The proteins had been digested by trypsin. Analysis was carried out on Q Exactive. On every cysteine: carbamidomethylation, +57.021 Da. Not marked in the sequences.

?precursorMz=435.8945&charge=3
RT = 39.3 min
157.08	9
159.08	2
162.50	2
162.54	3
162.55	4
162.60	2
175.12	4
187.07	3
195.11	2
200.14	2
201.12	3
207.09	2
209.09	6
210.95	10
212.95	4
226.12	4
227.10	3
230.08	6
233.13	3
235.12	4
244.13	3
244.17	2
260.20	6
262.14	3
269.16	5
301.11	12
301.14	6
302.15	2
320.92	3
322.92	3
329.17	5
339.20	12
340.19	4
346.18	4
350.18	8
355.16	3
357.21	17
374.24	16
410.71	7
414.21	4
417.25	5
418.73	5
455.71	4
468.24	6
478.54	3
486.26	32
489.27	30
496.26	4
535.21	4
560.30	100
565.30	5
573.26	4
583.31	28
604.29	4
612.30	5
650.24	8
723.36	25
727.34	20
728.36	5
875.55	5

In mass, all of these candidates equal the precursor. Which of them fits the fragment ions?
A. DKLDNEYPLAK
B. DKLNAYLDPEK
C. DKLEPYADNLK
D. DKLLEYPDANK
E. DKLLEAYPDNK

Option C: DKLEPYADNLK. Matched b and y fragment ions: 2 for A, 2 for B, 10 for C, 2 for D and 2 for E.

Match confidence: 99%
What each peak is: int. AD-CO = 159.08; int. AD = 187.07; b2-H2O = 226.12; b2-NH3 = 227.10; int. DN = 230.08; b4-NH3++ = 235.12; b2 = 244.13; y2 = 260.20; int. ADN = 301.11; b3-H2O = 339.20; b3-NH3 = 340.19; b3 = 357.21; y3 = 374.24; y7++ = 410.71; b4-H2O = 468.24; b4 = 486.26; y4 = 489.27; y5 = 560.30; b5-H2O = 565.30; b5 = 583.31; y6 = 723.36; b6-H2O = 728.36